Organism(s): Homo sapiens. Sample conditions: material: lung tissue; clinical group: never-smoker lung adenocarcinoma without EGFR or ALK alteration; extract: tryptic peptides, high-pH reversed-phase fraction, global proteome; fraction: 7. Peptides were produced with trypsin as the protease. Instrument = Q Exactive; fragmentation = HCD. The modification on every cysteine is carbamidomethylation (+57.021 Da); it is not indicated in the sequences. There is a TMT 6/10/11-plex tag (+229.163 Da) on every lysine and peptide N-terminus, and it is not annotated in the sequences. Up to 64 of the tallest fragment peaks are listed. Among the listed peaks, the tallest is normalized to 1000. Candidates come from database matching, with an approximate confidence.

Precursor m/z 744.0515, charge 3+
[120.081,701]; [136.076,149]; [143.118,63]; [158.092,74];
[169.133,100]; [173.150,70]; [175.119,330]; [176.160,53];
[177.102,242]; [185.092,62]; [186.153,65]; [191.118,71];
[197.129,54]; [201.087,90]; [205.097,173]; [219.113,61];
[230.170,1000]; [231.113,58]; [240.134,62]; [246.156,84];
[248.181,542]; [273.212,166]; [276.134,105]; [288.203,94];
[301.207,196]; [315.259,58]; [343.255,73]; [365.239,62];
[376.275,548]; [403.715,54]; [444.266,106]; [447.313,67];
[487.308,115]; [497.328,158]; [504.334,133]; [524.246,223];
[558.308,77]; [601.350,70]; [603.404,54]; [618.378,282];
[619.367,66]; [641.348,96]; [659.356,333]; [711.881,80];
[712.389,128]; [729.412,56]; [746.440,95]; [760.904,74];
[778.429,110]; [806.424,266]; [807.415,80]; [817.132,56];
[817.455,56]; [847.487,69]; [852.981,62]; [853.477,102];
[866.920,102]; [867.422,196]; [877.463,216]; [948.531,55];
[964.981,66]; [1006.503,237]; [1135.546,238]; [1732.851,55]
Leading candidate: VDNTFAEEFTTQNQK, probability 99%
Elemental formula: C92[13C]8H154N22[15N]2O33
Monoisotopic mass: 2229.1319 Da
Explained intensity: 50%
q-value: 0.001
Protein: LIM domain and actin-binding protein 1 (LIMA1, Q9UHB6)
Position in protein: 711-725
Organism: Homo sapiens
Measured neutral mass: 2229.133 Da
Residues whose order the peaks leave open: V1-D2
Assigned peaks:
* 230.170 = intact tag
* 120.081 = F immonium
* 376.275 = y1+
* 659.356 = b4+
* 618.378 = y3+
* 806.424 = b5+
* 1135.546 = b8+
* 1006.503 = b7+
* 877.463 = b6+
* 504.334 = y2+
* 487.308 = y2-NH3+
* 778.429 = a5+
* 444.266 = b2+
* 641.348 = b4-H2O+
* 746.440 = y4+
* 558.308 = b3+
* 601.350 = y3-NH3+
* 847.487 = y5+
* 729.412 = y4-NH3+
* 948.531 = y6+